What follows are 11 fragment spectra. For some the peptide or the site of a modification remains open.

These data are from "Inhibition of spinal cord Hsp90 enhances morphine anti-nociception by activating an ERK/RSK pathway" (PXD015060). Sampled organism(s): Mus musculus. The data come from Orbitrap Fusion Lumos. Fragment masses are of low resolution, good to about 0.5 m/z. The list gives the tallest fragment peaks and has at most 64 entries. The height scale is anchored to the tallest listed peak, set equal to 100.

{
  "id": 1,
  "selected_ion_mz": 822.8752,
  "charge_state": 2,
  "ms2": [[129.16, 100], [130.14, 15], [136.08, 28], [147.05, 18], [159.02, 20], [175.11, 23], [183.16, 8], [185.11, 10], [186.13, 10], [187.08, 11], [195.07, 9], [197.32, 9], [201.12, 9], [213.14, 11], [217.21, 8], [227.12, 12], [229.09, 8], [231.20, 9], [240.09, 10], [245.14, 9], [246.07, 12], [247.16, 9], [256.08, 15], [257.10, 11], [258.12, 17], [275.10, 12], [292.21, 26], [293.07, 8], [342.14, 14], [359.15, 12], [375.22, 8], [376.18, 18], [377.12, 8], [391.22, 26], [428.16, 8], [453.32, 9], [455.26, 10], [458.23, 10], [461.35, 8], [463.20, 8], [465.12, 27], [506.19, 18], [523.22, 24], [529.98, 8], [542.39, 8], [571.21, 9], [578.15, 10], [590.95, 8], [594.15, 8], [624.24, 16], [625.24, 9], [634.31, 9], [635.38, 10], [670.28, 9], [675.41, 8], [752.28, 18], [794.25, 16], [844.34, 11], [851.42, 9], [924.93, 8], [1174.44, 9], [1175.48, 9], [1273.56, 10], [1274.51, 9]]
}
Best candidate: YKVCNY(ph)GLTFTQK
How sure: 90%
Alternative assignments: Y(ph)KVCNYGLTFTQK 5%
Modified residues: phosphorylation on Y6 | Monoisotopic mass: 1643.7419 Da | Protein's organism: Mus musculus | Measured neutral mass: 1643.736 Da
Marked peaks, assuming the first: 147.05 = y1 +K | 376.18 = y3 +TQ | 523.22 = y4 +F | 624.24 = y5 +T | 794.25 = y7 +GL | 292.21 = b2 +YK | 391.22 = b3 +V | 635.38 = b10 2+ | 258.12 = y2-NH3 | 359.15 = y3-NH3 | 506.19 = y4-NH3 | 129.16 = y1-H2O or y2-H2O 2+ | 275.10 = y2 or b2-NH3

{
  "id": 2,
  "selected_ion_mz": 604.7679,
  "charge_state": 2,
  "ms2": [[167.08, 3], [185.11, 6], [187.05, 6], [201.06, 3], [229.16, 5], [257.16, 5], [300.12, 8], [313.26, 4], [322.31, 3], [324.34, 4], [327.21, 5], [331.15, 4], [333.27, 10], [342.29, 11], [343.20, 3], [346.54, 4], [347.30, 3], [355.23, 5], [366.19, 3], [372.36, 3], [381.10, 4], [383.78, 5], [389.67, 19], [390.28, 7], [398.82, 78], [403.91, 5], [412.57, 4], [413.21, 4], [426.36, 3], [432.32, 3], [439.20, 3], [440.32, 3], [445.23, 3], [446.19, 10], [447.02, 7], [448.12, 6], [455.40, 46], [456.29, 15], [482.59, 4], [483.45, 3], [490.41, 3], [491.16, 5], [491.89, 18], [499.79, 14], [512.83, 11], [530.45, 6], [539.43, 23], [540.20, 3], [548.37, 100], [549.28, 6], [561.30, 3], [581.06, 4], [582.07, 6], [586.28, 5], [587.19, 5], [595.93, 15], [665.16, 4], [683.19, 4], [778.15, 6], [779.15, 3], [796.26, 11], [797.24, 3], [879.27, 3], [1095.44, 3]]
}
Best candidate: VSLVS(ph)YM(ox)TGR
How sure: 65%
Alternative assignments: VSLVSYM(ox)T(ph)GR 15%
Measured neutral mass: 1207.521 Da
Marked peaks, assuming the first: 333.27 = y3 +TGR | 455.40 = y7 2+ | 187.05 = b2 +VS | 300.12 = b3 +L | 398.82 = b4 +V | 446.19 = y7-H2O 2+ | 381.10 = b4-H2O | 548.37 = b5-H2O | 879.27 = b8-H3PO4 | 595.93 = precursor-H2O 2+ | 549.28 = b5-H2O isotope

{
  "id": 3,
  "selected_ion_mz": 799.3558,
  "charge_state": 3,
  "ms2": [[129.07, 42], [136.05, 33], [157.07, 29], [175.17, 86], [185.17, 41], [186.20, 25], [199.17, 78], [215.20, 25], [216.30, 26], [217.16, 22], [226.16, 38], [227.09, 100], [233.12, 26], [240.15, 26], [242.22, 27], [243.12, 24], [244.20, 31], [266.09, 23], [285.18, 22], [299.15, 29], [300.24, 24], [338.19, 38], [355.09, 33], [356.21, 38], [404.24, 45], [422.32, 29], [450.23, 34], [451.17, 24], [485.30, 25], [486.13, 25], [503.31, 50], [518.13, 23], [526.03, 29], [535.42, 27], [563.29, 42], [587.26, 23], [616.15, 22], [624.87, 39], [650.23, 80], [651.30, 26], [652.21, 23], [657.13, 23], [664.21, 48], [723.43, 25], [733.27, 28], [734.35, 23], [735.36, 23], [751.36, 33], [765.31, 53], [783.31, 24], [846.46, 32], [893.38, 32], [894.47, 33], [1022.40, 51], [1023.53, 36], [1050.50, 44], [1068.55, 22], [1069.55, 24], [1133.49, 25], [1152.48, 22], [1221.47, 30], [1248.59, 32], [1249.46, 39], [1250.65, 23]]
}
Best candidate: ALGAHLTSICT(ph)PEEQDFVNDR
How sure: 80%
Alternative assignments: ALGAHLTS(ph)ICTPEEQDFVNDR 10%
Protein's organism: Mus musculus | Measured neutral mass: 2395.046 Da
Marked peaks, assuming the first: 175.17 = y1 +R | 404.24 = y3 +ND | 503.31 = y4 +V | 650.23 = y5 +F | 765.31 = y6 +D | 893.38 = y7 +Q | 1022.40 = y8 +E | 1248.59 = y10 +PE | 624.87 = y10 2+ | 185.17 = b2 +AL | 242.22 = b3 +G | 450.23 = b5 +AH | 563.29 = b6 +L | 664.21 = b7 +T | 751.36 = b8 +S | 485.30 = y4-H2O | 1133.49 = y9-H2O | 733.27 = b8-H2O | 846.46 = b9-H2O | 1050.50 = b11-H3PO4 | 526.03 = b11-H3PO4 2+ | 285.18 = a4 | 723.43 = a8 | 651.30 = y5 isotope | 1023.53 = y8 isotope

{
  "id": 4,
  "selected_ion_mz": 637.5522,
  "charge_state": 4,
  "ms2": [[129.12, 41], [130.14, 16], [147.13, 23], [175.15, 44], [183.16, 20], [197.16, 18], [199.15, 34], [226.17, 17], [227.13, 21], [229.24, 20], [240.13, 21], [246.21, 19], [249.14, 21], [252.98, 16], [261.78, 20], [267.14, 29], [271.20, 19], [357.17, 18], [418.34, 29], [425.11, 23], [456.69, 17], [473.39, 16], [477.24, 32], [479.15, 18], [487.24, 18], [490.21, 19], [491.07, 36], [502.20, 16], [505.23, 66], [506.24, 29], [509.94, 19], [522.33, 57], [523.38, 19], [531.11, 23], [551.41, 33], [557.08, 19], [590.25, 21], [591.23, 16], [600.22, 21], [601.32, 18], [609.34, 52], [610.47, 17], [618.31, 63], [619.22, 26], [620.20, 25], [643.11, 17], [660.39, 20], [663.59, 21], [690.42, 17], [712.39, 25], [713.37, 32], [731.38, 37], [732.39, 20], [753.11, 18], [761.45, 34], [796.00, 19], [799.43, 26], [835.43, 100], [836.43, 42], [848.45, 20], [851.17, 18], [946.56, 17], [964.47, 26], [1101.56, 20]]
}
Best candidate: (pyro)-QQQHLLQS(ph)PVSHHEPESPHLR
How sure: 95%
Modified residues: cyclisation to pyroglutamate on the N-terminus and phosphorylation on S8 | Monoisotopic mass: 2546.1816 Da | Protein's organism: Mus musculus | Measured neutral mass: 2546.180 Da
Marked peaks: 175.15 = y1 +R | 522.33 = y4 +PHL | 261.78 = y4 2+ | 609.34 = y5 +S | 835.43 = y7 +PE | 418.34 = y7 2+ | 964.47 = y8 +E | 1101.56 = y9 +H | 551.41 = y9 2+ | 663.59 = y11 2+ +SH | 761.45 = y13 2+ +PV | 240.13 = b2 +(pyro)-QQ | 505.23 = b4 +QH | 618.31 = b5 +L | 731.38 = b6 +L | 271.20 = y2-NH3 | 796.00 = y14-H3PO4 2+ | 487.24 = b4-H2O | 506.24 = b4 isotope | 523.38 = y4 isotope | 610.47 = y5 isotope | 619.22 = b5 isotope | 732.39 = b6 isotope | 836.43 = y7 isotope

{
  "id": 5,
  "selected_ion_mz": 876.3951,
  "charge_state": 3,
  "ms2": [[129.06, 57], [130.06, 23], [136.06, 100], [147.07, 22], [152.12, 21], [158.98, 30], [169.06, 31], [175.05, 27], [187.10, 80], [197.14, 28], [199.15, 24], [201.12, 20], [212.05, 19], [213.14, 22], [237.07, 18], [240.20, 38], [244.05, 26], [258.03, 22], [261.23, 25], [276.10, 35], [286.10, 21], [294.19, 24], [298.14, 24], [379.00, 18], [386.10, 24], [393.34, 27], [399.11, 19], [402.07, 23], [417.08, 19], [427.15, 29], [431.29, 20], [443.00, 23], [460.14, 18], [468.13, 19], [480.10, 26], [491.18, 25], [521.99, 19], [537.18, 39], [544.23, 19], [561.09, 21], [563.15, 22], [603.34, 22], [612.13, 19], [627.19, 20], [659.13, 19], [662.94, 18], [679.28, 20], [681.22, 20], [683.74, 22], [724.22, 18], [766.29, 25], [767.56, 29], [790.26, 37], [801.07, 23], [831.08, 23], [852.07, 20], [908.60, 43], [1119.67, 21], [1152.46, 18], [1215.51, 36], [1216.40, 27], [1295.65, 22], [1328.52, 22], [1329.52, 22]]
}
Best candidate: not identified
Measured neutral mass: 2626.163 Da

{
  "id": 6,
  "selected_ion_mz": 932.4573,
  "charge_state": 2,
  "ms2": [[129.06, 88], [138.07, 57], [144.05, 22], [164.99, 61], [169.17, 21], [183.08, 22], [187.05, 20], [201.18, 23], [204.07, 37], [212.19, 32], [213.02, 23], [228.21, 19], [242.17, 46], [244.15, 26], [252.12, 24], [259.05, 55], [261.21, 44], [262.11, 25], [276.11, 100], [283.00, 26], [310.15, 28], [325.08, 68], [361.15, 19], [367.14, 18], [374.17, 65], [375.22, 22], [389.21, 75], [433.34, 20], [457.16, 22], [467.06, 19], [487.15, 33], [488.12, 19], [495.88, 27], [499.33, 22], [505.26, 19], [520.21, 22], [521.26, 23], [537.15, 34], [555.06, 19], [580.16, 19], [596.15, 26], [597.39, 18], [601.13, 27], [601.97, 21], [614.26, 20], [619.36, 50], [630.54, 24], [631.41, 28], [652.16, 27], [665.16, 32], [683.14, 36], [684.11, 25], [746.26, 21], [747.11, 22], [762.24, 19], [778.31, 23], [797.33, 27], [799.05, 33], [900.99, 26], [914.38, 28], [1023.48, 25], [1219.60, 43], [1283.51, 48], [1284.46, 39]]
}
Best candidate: QLT(ph)IFNSQAT(ph)IIIGGK
How sure: 60%
Alternative assignments: QLT(ph)IFNS(ph)QATIIIGGK 30%; QLTIFNS(ph)QAT(ph)IIIGGK 5%
Protein's organism: Mus musculus | Measured neutral mass: 1862.900 Da
Marked peaks, assuming the first: 204.07 = y2 +GK | 261.21 = y3 +G | 374.17 = y4 +I | 487.15 = y5 +I | 242.17 = b2 +QL | 683.14 = b5 +T(ph)IF | 797.33 = b6 +N | 129.06 = y1-H2O | 187.05 = y2-NH3 | 244.15 = y3-NH3 | 325.08 = b3-H3PO4 | 914.38 = b8-H3PO4 | 665.16 = b5-H2O or y12 2+ | 375.22 = y4 isotope

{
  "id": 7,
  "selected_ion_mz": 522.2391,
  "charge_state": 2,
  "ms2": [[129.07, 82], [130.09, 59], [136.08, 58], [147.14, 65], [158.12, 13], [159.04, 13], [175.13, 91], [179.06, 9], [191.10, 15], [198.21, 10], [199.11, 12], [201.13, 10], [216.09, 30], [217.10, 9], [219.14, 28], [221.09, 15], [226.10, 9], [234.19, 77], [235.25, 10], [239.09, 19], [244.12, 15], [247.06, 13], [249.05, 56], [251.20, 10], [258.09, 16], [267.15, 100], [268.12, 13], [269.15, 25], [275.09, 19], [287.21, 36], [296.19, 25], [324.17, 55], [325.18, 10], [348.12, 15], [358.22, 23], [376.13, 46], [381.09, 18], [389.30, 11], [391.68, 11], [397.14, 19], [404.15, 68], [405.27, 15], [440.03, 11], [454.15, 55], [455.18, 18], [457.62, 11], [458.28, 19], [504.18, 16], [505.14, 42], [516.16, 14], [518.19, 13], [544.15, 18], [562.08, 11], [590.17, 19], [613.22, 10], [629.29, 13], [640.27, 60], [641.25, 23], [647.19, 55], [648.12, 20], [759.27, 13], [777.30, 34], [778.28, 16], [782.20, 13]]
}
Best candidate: KST(ph)GWSAAR
How sure: 80%
Alternative assignments: KS(ph)TGWSAAR 15%
Protein's organism: Mus musculus | Measured neutral mass: 1042.464 Da
Marked peaks, assuming the first: 175.13 = y1 +R | 404.15 = y4 +SAA | 590.17 = y5 +W | 647.19 = y6 +G | 324.17 = y6 2+ | 458.28 = y8 2+ +ST(ph) | 216.09 = b2 +KS | 397.14 = b3 +T(ph) | 454.15 = b4 +G | 640.27 = b5 +W | 199.11 = b2-NH3 | 629.29 = b6-H3PO4 or y6-H2O | 159.04 = imm W | 405.27 = y4 isotope | 455.18 = b4 isotope | 641.25 = b5 isotope | 648.12 = y6 isotope

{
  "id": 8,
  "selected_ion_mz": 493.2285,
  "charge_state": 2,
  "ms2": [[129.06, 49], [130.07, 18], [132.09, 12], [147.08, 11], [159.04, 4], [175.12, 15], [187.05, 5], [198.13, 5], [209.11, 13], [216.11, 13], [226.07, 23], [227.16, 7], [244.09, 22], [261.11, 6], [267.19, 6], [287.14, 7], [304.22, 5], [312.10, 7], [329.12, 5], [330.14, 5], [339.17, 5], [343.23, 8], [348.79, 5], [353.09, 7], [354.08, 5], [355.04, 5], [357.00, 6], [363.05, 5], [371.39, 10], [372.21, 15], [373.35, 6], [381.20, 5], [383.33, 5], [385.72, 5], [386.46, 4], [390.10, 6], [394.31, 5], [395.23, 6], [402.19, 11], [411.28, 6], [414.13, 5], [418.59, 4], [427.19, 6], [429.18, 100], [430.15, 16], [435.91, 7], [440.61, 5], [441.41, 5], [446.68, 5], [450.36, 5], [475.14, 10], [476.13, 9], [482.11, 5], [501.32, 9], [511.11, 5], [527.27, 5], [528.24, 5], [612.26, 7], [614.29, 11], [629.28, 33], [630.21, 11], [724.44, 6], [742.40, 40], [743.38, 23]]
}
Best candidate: KNNLSSS(ph)R
How sure: 45%
Alternative assignments: KNNLS(ph)SSR 30%; KNNLSS(ph)SR 10%
Protein's organism: Mus musculus | Measured neutral mass: 984.442 Da
Marked peaks, assuming the first: 175.12 = y1 +R | 429.18 = y3 +SS(ph) | 629.28 = y5 +LS | 372.21 = y6 2+ +N | 244.09 = y2-H3PO4 | 612.26 = y5-NH3 | 226.07 = b2-NH3 | 339.17 = b3-H2O | 329.12 = a3 | 430.15 = y3 isotope | 630.21 = y5 isotope

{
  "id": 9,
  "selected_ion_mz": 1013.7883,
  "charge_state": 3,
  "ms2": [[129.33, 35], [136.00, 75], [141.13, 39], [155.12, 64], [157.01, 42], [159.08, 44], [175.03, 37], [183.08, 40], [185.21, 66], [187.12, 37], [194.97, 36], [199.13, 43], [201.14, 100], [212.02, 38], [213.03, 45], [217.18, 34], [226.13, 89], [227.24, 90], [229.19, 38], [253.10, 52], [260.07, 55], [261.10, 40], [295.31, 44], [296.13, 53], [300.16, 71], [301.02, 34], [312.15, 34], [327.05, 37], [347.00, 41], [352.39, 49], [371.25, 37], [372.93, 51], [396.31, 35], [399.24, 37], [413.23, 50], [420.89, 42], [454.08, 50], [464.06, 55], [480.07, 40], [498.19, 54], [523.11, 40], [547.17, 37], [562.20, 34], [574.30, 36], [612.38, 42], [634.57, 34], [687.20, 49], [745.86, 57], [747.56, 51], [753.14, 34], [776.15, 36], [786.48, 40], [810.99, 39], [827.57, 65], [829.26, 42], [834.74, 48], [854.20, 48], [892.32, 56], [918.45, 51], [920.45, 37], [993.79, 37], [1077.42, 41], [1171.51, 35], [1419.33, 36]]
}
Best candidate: none found
Measured neutral mass: 3038.343 Da

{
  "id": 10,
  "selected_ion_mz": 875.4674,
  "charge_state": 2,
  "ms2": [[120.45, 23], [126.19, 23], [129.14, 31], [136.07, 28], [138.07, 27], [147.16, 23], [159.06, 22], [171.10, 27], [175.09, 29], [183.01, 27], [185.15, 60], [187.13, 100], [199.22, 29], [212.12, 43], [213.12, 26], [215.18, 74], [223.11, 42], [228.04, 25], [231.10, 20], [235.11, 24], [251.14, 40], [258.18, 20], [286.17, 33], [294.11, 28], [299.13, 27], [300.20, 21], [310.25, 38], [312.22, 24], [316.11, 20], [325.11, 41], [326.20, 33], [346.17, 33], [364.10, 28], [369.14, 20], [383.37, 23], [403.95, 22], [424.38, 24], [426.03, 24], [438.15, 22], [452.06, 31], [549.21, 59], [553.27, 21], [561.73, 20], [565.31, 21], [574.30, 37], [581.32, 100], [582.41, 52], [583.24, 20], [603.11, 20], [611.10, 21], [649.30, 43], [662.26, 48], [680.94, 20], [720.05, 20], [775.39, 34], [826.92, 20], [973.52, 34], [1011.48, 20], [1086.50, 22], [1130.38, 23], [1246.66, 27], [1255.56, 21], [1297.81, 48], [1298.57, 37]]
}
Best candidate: TLAS(ph)PNIVVILCGNKK
How sure: 99%
Modified residues: phosphorylation on S4 | Monoisotopic mass: 1748.9260 Da | Protein's organism: Mus musculus | Measured neutral mass: 1748.920 Da
Marked peaks: 147.16 = y1 +K | 549.21 = y5 | 662.26 = y6 +L | 775.39 = y7 +I | 973.52 = y9 +VV | 1086.50 = y10 +I | 1297.81 = y12 +PN | 649.30 = y12 2+ | 215.18 = b2 +TL | 286.17 = b3 +A | 129.14 = y1-H2O | 452.06 = b5-H3PO4 | 187.13 = a2 | 258.18 = a3 or y2-NH3 | 826.92 = precursor-H3PO4 2+

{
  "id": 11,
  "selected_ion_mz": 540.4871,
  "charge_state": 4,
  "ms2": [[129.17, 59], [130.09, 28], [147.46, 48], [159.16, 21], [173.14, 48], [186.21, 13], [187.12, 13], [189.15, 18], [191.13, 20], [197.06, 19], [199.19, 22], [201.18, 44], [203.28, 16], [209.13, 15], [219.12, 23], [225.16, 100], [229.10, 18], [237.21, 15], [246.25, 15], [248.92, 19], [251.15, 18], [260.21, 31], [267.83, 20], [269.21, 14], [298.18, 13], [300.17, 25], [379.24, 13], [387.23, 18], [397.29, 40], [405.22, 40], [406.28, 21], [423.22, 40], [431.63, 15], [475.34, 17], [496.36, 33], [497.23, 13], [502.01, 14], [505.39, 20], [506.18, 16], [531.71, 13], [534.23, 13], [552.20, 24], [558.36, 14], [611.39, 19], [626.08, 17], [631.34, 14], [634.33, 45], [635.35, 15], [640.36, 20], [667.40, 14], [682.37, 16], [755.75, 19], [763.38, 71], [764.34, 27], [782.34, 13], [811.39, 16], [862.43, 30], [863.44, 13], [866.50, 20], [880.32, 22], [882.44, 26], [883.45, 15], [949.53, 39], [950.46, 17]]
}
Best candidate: HSPTEDDES(ph)AKAEADVHLK
How sure: 99%
Modified residues: phosphorylation on S9 | Monoisotopic mass: 2157.9216 Da | Protein's organism: Mus musculus | Measured neutral mass: 2157.919 Da
Marked peaks: 260.21 = y2 +LK | 397.29 = y3 +H | 199.19 = y3 2+ | 496.36 = y4 +V | 248.92 = y4 2+ | 611.39 = y5 +D | 682.37 = y6 +A | 811.39 = y7 +E | 882.44 = y8 +A | 225.16 = b2 +HS | 423.22 = b4 +PT | 552.20 = b5 +E | 667.40 = b6 +D | 782.34 = b7 +D | 634.33 = b17 3+ | 129.17 = y1-H2O | 379.24 = y3-H2O | 405.22 = b4-H2O | 534.23 = b5-H2O | 626.08 = b12-H3PO4 2+ | 197.06 = a2 | 497.23 = y4 isotope | 883.45 = y8 isotope